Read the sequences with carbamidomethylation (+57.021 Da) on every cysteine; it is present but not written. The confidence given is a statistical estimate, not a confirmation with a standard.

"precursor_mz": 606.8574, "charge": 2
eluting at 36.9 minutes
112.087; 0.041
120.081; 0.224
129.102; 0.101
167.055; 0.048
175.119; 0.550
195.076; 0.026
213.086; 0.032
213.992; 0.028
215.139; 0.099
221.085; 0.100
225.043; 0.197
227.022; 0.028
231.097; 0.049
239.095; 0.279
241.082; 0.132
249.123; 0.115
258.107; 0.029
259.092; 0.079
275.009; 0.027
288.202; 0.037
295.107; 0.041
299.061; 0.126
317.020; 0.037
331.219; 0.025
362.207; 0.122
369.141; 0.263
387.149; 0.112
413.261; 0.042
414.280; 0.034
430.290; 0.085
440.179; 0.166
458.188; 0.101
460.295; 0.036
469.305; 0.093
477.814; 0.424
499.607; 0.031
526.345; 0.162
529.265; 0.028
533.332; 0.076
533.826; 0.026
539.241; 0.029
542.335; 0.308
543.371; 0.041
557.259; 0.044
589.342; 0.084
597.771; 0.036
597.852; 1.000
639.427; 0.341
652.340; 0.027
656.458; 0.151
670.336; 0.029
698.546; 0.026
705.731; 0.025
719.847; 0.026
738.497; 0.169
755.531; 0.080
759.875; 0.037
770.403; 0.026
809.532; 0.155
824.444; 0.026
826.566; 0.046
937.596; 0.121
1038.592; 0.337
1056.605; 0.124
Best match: EEQAVLLVRR
Estimated confidence: near certain, 99%
Other candidates: none
PTMs: none
Formula: C52H93N17O16
Calculated mass: 1211.6986 Da
Mass error: +1.3 ppm
Matched intensity: 71%
Bond coverage: 9 of 9
Protein match: GAS2-like protein 1 (GAS2L1, Q99501)
Measured neutral mass: 1211.700 Da
Fragment assignments:
y1: 175.119
y2: 331.219
y3: 430.290
y4: 543.371
y5: 656.458
y6: 755.531
y7: 826.566
y8++: 477.814
y9++: 542.335
b2: 259.092
b3: 387.149
b4: 458.188
b5: 557.259
b6: 670.336
b9: 1038.592
y3-NH3: 413.261
y4-NH3: 526.345
y5-NH3: 639.427
y6-NH3: 738.497
y7-NH3: 809.532
y8-NH3: 937.596
y8-NH3++: 469.305
y9-H2O++: 533.332
y9-NH3++: 533.826
b2-H2O: 241.082
b3-H2O: 369.141
b4-H2O: 440.179
b5-H2O: 539.241
b6-H2O: 652.340
a2: 231.097
a5: 529.265
precursor-H2O++: 597.852
int EQ: 258.107
imm(R-NH3): 112.087

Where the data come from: Taxonomy: Homo sapiens. The digest was prepared with trypsin. Which fragmentation method? HCD.